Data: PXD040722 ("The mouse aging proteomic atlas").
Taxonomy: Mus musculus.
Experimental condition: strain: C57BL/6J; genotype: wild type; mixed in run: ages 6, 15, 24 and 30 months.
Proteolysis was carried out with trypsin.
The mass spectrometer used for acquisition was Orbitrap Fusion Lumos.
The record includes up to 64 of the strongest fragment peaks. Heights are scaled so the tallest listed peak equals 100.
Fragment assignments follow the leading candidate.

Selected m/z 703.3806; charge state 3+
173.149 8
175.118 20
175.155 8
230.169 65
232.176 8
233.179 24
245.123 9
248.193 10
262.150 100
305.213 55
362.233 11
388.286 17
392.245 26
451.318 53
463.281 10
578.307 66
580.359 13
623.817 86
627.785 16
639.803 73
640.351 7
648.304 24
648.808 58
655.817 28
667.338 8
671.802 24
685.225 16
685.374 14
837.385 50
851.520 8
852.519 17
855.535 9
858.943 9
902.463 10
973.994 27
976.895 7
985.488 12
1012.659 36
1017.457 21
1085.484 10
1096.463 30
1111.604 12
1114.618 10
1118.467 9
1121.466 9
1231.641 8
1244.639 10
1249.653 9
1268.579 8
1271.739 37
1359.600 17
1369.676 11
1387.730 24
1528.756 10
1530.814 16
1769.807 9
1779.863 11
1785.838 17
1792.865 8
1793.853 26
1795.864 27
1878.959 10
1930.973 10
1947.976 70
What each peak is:
| m/z | ion |
|---|---|
| 305.21 | whole tag |
| 392.25 | b1 |
| 451.32 | y1 |
| 463.28 | b2 |
| 578.31 | b3 |
| 580.36 | y2 |
| 685.37 | y7-NH3 2+ |
| 837.39 | b6 |
| 858.94 | y11 2+ |
| 1012.66 | y3 |
| 1096.46 | b9 |
| 1271.74 | y6 |
| 1528.76 | b10 |
| 1530.81 | y9 |
First choice: (tmtpro)-SADSGDSGDK(tmtpro)EK(tmtpro)
Estimated confidence: firm
Precursor error: -0.7 ppm; Explained intensity: 29%; Backbone bonds with an ion: 7 of 11; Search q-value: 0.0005; Protein match: Serine/threonine-protein kinase LATS1 (Lats1, Q8BYR2); Protein's organism: Mus musculus; Measured neutral mass: 2107.120 Da; Stretches of unproven order: S4-D6, S7-D9